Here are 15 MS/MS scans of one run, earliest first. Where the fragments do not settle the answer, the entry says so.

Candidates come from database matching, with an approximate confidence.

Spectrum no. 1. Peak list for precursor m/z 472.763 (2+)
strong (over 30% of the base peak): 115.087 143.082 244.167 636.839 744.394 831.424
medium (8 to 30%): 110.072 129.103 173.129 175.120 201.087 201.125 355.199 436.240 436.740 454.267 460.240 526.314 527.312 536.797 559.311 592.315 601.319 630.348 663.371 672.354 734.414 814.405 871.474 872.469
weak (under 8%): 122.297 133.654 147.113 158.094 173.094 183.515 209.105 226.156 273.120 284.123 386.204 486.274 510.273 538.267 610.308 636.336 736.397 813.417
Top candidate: ISNAVSEPK
Estimated confidence: 90%
Mods: none | Formula: C40H69N11O15 | Explained intensity: 46%
Fragment matches: 244.167 y2, 831.424 y8, 744.394 y7, 559.311 y5, 173.129 a2, 630.348 y6, 460.240 y4, 201.125 b2, 129.103 y1-H2O, 814.405 y8-NH3, 355.199 y3-H2O, 273.120 int. SNA, 813.417 y8-H2O, 226.156 y2-H2O, 147.113 y1, 386.204 b4

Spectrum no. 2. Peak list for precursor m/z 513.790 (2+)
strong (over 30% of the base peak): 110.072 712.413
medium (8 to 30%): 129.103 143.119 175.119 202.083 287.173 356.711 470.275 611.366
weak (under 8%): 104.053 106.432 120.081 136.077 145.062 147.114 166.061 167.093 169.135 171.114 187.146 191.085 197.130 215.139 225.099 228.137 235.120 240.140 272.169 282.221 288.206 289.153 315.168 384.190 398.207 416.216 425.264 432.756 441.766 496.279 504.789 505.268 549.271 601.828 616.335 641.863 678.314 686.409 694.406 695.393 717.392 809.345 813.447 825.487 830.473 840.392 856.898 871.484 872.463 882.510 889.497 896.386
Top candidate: SGGITVSHLR
Estimated confidence: 99%
Mods: none | Formula: C43H75N15O14 | Explained intensity: 71%
Fragment matches: 712.413 y6, 110.072 imm H, 611.366 y5, 287.173 a4, 202.083 b3, 175.119 y1, 356.711 y6 2+, 143.119 int. GI-CO, 470.275 y9 2+, 441.766 y8 2+, 145.062 b2, 425.264 y3, 288.206 y2, 315.168 b4, 416.216 b5, 695.393 y6-NH3, 197.130 int. IT-H2O, 504.789 prec-H2O 2+, 398.207 b5-H2O, 694.406 y6-H2O, 228.137 int. GGI, 432.756 y8-H2O 2+, 171.114 int. GI, 225.099 int. SH, 187.146 int. IT-CO, 215.139 int. IT

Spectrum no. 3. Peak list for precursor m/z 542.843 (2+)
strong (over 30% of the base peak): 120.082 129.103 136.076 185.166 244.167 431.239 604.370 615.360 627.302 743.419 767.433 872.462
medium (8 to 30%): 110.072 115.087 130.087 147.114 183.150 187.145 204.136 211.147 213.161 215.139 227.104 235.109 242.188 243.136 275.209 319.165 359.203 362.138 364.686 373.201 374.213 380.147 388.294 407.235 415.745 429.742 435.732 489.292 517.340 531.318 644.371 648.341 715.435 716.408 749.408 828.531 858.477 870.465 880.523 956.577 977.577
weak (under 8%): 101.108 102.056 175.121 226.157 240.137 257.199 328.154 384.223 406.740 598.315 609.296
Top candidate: KQLAIVLDGK
Estimated confidence: 90%
Mods: none | Formula: C49H89N13O14 | Explained intensity: 18%
Fragment matches: 129.103 y1-H2O, 147.114 y1, 828.531 y8, 204.136 y2, 130.087 y1-NH3, 715.435 y7, 956.577 y9, 319.165 y3, 531.318 y5, 240.137 b2-NH3, 101.108 a1

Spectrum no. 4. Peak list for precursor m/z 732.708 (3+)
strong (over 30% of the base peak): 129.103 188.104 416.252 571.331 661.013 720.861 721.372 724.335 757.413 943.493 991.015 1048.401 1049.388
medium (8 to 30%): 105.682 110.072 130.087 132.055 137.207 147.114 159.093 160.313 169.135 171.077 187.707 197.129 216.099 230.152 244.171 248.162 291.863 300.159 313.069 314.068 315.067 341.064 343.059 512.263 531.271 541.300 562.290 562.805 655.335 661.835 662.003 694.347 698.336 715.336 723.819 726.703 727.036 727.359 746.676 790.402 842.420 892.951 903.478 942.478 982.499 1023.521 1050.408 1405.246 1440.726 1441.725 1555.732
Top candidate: NTPVTKDPQSANWWGNRPK
Estimated confidence: 99%
Mods: none | Formula: C97H146N30O29 | Explained intensity: 44%
Fragment matches: 129.103 y1-H2O, 991.015 y17 2+, 661.013 y17 3+, 757.413 y6, 188.104 a2, 571.331 y5, 720.861 y12 2+, 943.493 y7, 892.951 y15 2+, 147.114 y1, 216.099 b2, 159.093 imm W, 1441.725 y12 iso1, 1440.726 y12, 727.036 prec-NH3 3+, 842.420 y14 2+, 541.300 int. PVTKD, 942.478 y16 2+, 1555.732 y13, 130.087 y1-NH3, 982.499 y17-NH3 2+, 726.703 prec-H2O 3+

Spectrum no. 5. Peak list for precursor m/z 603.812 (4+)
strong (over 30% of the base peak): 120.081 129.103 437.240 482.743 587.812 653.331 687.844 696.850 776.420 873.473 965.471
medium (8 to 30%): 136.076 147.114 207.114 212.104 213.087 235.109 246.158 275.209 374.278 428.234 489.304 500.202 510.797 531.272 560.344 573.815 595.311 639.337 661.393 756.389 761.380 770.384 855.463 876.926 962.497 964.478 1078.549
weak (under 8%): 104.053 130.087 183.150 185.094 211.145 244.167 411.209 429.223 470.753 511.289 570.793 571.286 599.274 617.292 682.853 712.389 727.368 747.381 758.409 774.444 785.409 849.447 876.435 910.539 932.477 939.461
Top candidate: AYIAHRHDPLMSFPDTADVKK
Estimated confidence: 99%
Mods: none | Formula: C108H166N30O31S | Explained intensity: 77%
Fragment matches: 120.081 imm F, 687.844 b12-H2O 2+, 129.103 y1-H2O, 437.240 y8 2+, 873.473 y8, 696.850 b12 2+, 587.812 b10 2+, 653.331 b11 2+, 482.743 b8 2+, 776.420 y7, 661.393 y6, 964.478 b8, 761.380 b13-H2O 2+, 770.384 b13 2+, 147.114 y1, 213.087 int. DP, 207.114 a2, 136.076 imm Y, 235.109 b2, 560.344 y5, 500.202 int. PDTAD, 428.234 y8-H2O 2+, 531.272 b9 2+, 489.304 y4, 275.209 y2, 374.278 y3, 855.463 y8-H2O, 130.087 y1-NH3, 211.145 int. PL, 104.053 imm M, 758.409 y7-H2O, 185.094 int. DP-CO, 183.150 int. PL-CO, 849.447 b7, 712.389 b6, 599.274 int. PDTADV

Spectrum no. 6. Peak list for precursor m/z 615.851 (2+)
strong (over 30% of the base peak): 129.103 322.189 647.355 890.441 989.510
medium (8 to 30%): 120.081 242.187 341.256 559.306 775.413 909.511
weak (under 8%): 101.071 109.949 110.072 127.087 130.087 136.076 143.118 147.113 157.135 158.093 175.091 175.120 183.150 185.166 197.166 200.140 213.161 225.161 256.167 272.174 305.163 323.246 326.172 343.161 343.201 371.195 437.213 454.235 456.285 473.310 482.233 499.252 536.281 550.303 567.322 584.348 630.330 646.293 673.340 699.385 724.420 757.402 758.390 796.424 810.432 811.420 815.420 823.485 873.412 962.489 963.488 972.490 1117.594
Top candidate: LKVDQPLDFR
Estimated confidence: 99%
Mods: none | Formula: C56H91N15O16 | Explained intensity: 66%
Fragment matches: 989.510 y8, 322.189 y2, 890.441 y7, 647.355 y5, 775.413 y6, 242.187 b2, 559.306 y9 2+, 120.081 imm F, 909.511 b8, 341.256 b3, 758.390 y6-NH3, 456.285 b4, 175.120 y1, 437.213 y3, 757.402 y6-H2O, 323.246 b3-H2O, 584.348 b5, 550.303 y4, 326.172 int. PLD, 567.322 b5-NH3, 630.330 y5-NH3, 343.161 int. VDQ, 454.235 int. DQPL, 158.093 y1-NH3, 225.161 b2-NH3, 101.071 imm Q, 873.412 y7-NH3, 972.490 y8-NH3, 305.163 y2-NH3, 343.201 int. KVD
Probable second peptide in the scan: AMAKEDPEKYNAFFAAHGQGFK/4 at m/z 615.05, with 147.113 y1, 646.293 b6, 673.340 y6, 815.420 y8, 962.489 y9

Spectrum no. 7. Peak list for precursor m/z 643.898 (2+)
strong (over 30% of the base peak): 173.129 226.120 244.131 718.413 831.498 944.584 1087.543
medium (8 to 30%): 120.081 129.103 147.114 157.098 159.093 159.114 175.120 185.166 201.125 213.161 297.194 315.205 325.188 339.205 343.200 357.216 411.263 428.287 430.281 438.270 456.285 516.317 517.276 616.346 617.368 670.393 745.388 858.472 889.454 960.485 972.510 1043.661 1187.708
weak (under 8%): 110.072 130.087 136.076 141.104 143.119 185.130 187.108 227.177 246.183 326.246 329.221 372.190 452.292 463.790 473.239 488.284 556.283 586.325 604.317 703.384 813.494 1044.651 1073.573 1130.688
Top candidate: VGSVLLTTGNVVK
Estimated confidence: 90%
Mods: none | Formula: C57H103N15O18 | Explained intensity: 60%
Fragment matches: 831.498 y8, 718.413 y7, 944.584 y9, 226.120 b3-H2O, 244.131 b3, 617.368 y6, 325.188 b4-H2O, 357.216 int. GSVL, 129.103 a2, 157.098 b2, 315.205 a4, 516.317 y5, 1187.708 y12, 343.200 b4, 428.287 a5, 147.114 y1, 159.114 int. SV-CO, 438.270 b5-H2O, 456.285 b5, 1043.661 y10, 813.494 y8-H2O, 246.183 y2, 187.108 int. SV, 130.087 y1-NH3, 463.790 y9-H2O 2+, 1130.688 y11, 227.177 int. LL, 372.190 int. TGNV
Probable second peptide in the scan: LVIAGEVSPMAAK/2 at m/z 643.37, with 213.161 b2, 326.246 b3, 604.317 y6, 703.384 y7, 889.454 y9, 960.485 y10, 1073.573 y11

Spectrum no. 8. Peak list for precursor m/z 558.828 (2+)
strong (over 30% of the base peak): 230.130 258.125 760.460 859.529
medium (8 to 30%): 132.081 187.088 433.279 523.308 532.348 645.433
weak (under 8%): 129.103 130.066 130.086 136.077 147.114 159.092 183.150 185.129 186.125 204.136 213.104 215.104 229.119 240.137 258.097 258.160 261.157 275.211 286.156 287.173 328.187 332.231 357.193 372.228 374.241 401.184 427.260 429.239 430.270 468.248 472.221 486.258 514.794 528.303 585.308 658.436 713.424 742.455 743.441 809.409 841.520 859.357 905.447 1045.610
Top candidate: AWVDIVTGKK
Estimated confidence: 99%
Mods: none | Formula: C52H85N13O14 | Explained intensity: 84%
Fragment matches: 859.529 y8, 258.125 b2, 760.460 y7, 230.130 a2, 645.433 y6, 433.279 y4, 532.348 y5, 523.308 y9 2+, 129.103 y1-H2O, 332.231 y3, 514.794 y9-NH3 2+, 159.092 imm W, 287.173 int. TGK, 472.221 b4, 258.160 int. WV-CO, 430.270 y8 2+, 147.114 y1, 328.187 int. VDI, 357.193 b3, 841.520 y8-H2O, 275.211 y2, 186.125 int. GK, 1045.610 y9, 585.308 b5, 742.455 y7-H2O, 130.086 y1-NH3, 429.239 int. DIVT, 286.156 int. WV, 427.260 int. VDIV, 215.104 int. VD, 743.441 y7-NH3, 229.119 int. DI, 401.184 int. WVD

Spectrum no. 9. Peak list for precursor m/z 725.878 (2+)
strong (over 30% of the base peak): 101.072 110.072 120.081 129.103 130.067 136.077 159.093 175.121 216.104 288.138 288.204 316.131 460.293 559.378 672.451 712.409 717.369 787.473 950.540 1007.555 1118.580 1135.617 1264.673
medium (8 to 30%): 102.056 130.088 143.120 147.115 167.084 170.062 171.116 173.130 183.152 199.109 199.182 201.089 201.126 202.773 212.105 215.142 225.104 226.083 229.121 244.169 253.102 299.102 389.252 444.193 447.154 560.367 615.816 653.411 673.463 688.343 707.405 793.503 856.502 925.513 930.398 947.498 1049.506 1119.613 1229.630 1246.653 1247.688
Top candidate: WEQGYDIVATIR
Estimated confidence: 99%
Mods: none | Formula: C66H99N17O20 | Explained intensity: 54%
Fragment matches: 1007.555 y9, 1135.617 y10, 159.093 imm W, 288.204 y2, 787.473 y7, 1118.580 y10-NH3, 316.131 b2, 460.293 y4, 136.077 imm Y, 672.451 y6, 101.072 imm Q, 950.540 y8, 288.138 a2, 175.121 y1, 1264.673 y11, 717.369 prec-NH3 2+, 201.126 int. DI-CO, 143.120 int. VA-CO, 215.142 int. TI, 102.056 imm E, 389.252 y3, 171.116 int. VA, 1246.653 y11-H2O, 229.121 int. DI, 444.193 b3

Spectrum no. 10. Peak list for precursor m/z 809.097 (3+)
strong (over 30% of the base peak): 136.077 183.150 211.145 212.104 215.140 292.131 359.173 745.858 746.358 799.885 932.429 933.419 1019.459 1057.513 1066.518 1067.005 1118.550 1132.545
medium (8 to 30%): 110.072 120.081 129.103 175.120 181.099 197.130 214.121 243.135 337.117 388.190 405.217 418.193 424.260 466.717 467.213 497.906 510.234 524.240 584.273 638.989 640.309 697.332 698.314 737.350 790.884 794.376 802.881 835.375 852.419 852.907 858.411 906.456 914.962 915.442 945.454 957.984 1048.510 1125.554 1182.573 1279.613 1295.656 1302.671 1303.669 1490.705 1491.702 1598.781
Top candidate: QWATAAPANLVALPFVSMHGSTR
Estimated confidence: 60%
Fragment matches: 1118.550 y10, 120.081 imm F, 1303.669 y12 iso1, 1302.671 y12, 175.120 y1, 110.072 imm H
Probable second peptide in the scan: EIYQPWHTFKDNVGISTDPIVNPNFISPHNFMMR/5 at m/z 809.80, with 243.135 b2, 584.273 y4, 698.314 y5, 835.375 y6, 932.429 y7, 1019.459 y8, 1132.545 y9, 1279.613 y10, 1490.705 y12

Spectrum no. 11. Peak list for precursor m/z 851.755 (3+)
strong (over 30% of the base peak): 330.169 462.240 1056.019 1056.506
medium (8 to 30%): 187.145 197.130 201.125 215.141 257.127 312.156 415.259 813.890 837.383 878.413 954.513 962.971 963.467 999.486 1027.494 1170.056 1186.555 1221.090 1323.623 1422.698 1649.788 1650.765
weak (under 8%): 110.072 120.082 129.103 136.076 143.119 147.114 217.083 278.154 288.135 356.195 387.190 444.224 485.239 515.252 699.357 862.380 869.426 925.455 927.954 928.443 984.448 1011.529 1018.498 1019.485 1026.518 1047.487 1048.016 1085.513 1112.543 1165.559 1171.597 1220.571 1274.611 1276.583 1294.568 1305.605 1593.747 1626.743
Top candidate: ITDIGGAAVEGFVHTTFPYDPSMK
Estimated confidence: 99%
Mods: none | Formula: C116H173N27O36S | Explained intensity: 68%
Fragment matches: 462.240 y4, 330.169 b3, 1056.019 y20 2+, 837.383 y7, 187.145 a2, 312.156 b3-H2O, 215.141 b2, 1323.623 y11, 1170.056 y22 2+, 963.467 y17 2+, 1186.555 y10, 1027.494 y19 2+, 878.413 y15 2+, 1422.698 y12, 813.890 y14 2+, 197.130 b2-H2O, 257.127 int. GGAA, 984.448 y8, 1112.543 y21 2+, 278.154 y2, 120.082 imm F, 927.954 y16 2+, 1220.571 y23 2+, 1047.487 y20-NH3 2+, 136.076 imm Y, 217.083 int. TD, 1085.513 y9, 1626.743 y14, 129.103 y1-H2O, 387.190 int. TDIG, 147.114 y1, 1305.605 y11-H2O, 699.357 b8, 1018.498 y19-H2O 2+, 444.224 y4-H2O, 110.072 imm H

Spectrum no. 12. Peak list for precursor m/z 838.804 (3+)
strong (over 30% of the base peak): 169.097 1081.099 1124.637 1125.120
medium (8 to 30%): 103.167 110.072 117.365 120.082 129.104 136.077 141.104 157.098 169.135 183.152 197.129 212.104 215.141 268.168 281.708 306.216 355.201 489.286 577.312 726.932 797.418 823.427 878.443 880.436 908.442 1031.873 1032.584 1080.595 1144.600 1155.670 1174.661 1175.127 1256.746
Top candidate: APVSPPAYPHQLTPELLTLWGVK
Estimated confidence: 90%
Mods: none | Formula: C120H184N28O31 | Explained intensity: 34%
Fragment matches: 169.097 b2, 1080.595 y19 2+, 1155.670 y10, 136.077 imm Y, 110.072 imm H, 129.104 y1-H2O, 355.201 b4, 489.286 y4, 141.104 a2, 1256.746 y11, 577.312 int. PHQLT, 268.168 b3

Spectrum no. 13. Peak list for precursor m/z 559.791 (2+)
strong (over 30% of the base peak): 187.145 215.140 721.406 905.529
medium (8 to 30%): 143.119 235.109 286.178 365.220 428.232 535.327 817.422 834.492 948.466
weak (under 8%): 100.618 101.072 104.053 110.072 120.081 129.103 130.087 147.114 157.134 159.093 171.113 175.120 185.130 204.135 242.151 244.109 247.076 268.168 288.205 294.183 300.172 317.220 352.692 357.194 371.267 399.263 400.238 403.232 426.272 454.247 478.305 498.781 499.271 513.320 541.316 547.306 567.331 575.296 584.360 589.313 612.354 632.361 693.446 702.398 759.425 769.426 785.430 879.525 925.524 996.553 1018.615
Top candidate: GIMDIWDLR
Estimated confidence: 90%
Mods: none | Formula: C50H79N13O14S | Explained intensity: 13%
Fragment matches: 143.119 a2, 948.466 y7, 817.422 y6, 288.205 y2, 702.398 y5, 159.093 imm W, 589.313 y4, 171.113 b2, 104.053 imm M, 403.232 y3, 175.120 y1
Probable second peptide in the scan: TLALWGLAFK/2 at m/z 560.34, with 147.114 y1, 215.140 b2, 286.178 b3, 294.183 y2, 365.220 y3, 399.263 b4, 478.305 y4, 535.327 y5, 721.406 y6, 834.492 y7, 905.529 y8, 1018.615 y9

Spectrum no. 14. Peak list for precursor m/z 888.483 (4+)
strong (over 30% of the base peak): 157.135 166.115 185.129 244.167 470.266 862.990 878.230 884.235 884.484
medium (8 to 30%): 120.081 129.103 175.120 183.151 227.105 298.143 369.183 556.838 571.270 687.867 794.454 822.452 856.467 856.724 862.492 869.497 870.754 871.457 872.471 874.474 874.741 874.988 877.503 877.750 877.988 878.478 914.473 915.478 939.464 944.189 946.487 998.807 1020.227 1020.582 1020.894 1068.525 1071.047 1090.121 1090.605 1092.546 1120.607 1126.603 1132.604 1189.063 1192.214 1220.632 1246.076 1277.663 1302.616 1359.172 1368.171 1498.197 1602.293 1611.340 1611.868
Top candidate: EFTVEVNEIRRPEIDAQLVAENIALQLERR
Estimated confidence: 60%
Fragment matches: 884.484 prec-NH3 4+ iso1, 884.235 prec-NH3 4+, 166.115 y2 2+, 862.990 y15 2+ iso1, 120.081 imm F, 914.473 b15 2+, 862.492 y15 2+, 175.120 y1, 556.838 y9 2+

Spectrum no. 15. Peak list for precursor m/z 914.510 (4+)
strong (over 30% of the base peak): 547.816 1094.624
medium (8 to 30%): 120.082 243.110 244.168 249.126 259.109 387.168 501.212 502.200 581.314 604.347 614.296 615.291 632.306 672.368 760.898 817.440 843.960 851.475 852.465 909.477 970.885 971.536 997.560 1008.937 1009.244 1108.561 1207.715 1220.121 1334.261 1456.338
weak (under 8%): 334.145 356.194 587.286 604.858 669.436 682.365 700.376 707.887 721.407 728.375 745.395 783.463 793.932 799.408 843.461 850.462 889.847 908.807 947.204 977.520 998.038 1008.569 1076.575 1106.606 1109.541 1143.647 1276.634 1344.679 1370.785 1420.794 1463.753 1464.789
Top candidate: EFGANLIATAPSVVYKVETLSGTVIPVDNPSKLPK
Estimated confidence: 90%
Mods: none | Formula: C167H272N40O51 | Explained intensity: 57%
Fragment matches: 1094.624 y10, 547.816 y10 2+, 614.296 b6-H2O, 615.291 b6-NH3, 1334.261 y25 2+, 1207.715 y11, 244.168 y2, 604.347 y11 2+, 502.200 b5-NH3, 997.560 y9, 120.082 imm F, 970.885 y28 3+, 501.212 b5-H2O, 249.126 a2, 632.306 b6, 243.110 int. GAN, 259.109 b2-H2O, 387.168 b4-H2O, 889.847 y25 3+, 728.375 b7-NH3, 745.395 b7, 356.194 int. GANL, 799.408 b8-NH3, 1008.569 y29 3+, 783.463 y7, 334.145 b3, 669.436 y6, 947.204 y27 3+

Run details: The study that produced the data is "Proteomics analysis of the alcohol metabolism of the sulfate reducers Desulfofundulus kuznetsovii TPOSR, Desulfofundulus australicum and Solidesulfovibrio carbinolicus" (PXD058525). Recorded for this sample: material: cells; genotype: wild type; treatment: electron donor: methanol; dose: 20 mM; medium: sulfate basal medium with cobalt and vitamin B12; time: mid-exponential phase. The digestion used trypsin. Spectra from Orbitrap Exploris 480, fragmentation method HCD.